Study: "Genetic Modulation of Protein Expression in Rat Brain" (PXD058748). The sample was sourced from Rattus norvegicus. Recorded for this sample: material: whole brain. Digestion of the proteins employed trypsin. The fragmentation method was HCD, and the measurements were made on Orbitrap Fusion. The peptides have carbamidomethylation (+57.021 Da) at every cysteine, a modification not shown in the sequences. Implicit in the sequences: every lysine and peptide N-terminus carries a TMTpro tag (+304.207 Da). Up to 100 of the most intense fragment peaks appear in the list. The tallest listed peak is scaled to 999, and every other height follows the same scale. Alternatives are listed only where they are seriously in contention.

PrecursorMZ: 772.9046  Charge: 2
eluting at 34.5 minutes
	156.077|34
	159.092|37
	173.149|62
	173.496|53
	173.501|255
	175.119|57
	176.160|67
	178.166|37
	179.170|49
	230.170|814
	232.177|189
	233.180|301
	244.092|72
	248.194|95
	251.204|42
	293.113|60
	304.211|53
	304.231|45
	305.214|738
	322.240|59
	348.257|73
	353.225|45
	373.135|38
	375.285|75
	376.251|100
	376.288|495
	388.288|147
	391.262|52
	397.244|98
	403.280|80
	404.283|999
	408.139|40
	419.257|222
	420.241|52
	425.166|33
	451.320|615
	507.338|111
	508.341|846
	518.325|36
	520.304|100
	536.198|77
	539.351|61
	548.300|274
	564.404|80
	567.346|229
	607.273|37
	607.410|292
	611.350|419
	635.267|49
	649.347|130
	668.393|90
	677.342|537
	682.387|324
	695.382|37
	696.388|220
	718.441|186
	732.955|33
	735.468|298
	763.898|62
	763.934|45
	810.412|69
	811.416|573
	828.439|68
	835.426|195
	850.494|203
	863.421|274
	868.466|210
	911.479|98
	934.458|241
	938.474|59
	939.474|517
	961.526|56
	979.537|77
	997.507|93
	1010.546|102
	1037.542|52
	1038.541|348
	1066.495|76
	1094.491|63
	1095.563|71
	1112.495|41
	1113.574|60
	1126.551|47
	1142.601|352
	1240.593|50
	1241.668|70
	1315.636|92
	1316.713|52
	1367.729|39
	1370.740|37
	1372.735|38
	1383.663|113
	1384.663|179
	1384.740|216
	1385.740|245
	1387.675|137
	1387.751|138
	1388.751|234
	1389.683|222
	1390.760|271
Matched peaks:
* 305.214 = cleaved tag
* 451.320 = y1
* 677.342 = b3
* 611.350 = y2
* 682.387 = y3
* 548.300 = b2
* 863.421 = b4
* 934.458 = b5
* 419.257 = b1
* 868.466 = y4
* 835.426 = a4
* 649.347 = a3
* 520.304 = a2
* 997.507 = y5
* 1066.495 = a6
* 1094.491 = b6
* 763.898 = parent-H2O 2+
* 391.262 = a1
* 1126.551 = y6
* 159.092 = W immonium
Top candidate: NEEWACK (prob. 0.99)
Precursor mass error: -0.2 ppm | Share of listed intensity explained: 28% | Source protein: Oxysterol-binding protein (Osbpl8, A0A0G2JXN8) | Order taken from the database: none